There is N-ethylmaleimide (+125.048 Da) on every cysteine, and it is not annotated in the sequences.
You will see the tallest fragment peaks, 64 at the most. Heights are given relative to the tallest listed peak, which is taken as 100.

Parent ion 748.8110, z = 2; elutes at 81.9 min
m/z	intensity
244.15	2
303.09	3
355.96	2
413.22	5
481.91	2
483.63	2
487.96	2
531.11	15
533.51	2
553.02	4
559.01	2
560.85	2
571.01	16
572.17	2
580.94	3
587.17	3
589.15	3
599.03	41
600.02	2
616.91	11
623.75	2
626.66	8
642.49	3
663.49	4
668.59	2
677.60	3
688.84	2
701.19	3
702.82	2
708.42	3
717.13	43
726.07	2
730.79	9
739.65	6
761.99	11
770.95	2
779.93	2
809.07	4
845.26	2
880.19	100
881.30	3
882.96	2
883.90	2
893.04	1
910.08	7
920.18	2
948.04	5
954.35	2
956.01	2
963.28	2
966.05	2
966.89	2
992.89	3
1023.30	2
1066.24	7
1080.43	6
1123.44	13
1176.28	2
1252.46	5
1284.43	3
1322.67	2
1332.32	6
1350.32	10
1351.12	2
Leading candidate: EDEGWYWCGVK
Posterior probability: 99%
Mods: only the fixed ones | Chemical formula: C69H89N15O21S | Monoisotopic mass: 1495.6078 Da | Mass error: -0.2 ppm | Share of listed intensity explained: 69% | Bond coverage: 8 of 10 | Order not shown by the fragments: E1-D2, G9-V10
Peak assignments:
244.15	2	?
303.09	3	y3
355.96	2	b3-H2O
413.22	5	?
481.91	2	?
483.63	2	?
487.96	2	?
531.11	15	y4
533.51	2	?
553.02	4	?
559.01	2	?
560.85	2	?
571.01	16	?
572.17	2	?
580.94	3	?
587.17	3	?
589.15	3	a5
599.03	41	b5-H2O
600.02	2	?
616.91	11	b5
623.75	2	?
626.66	8	y9(2+)
642.49	3	?
663.49	4	?
668.59	2	?
677.60	3	?
688.84	2	?
701.19	3	?
702.82	2	?
708.42	3	?
717.13	43	y5
726.07	2	?
730.79	9	?
739.65	6	p-H2O(2+)
761.99	11	b6-H2O
770.95	2	?
779.93	2	?
809.07	4	?
845.26	2	?
880.19	100	y6
881.30	3	y6 isotope
882.96	2	?
883.90	2	?
893.04	1	?
910.08	7	?
920.18	2	?
948.04	5	?
954.35	2	?
956.01	2	?
963.28	2	?
966.05	2	b7
966.89	2	b7 isotope
992.89	3	?
1023.30	2	?
1066.24	7	y7
1080.43	6	?
1123.44	13	y8
1176.28	2	b8-H2O
1252.46	5	y9
1284.43	3	?
1322.67	2	?
1332.32	6	b10-H2O
1350.32	10	b10
1351.12	2	b10 isotope

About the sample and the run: Digested with trypsin. Data were collected with CID fragmentation on Orbitrap Fusion Lumos. Low-resolution MS/MS; allow 0.5 m/z on fragment masses.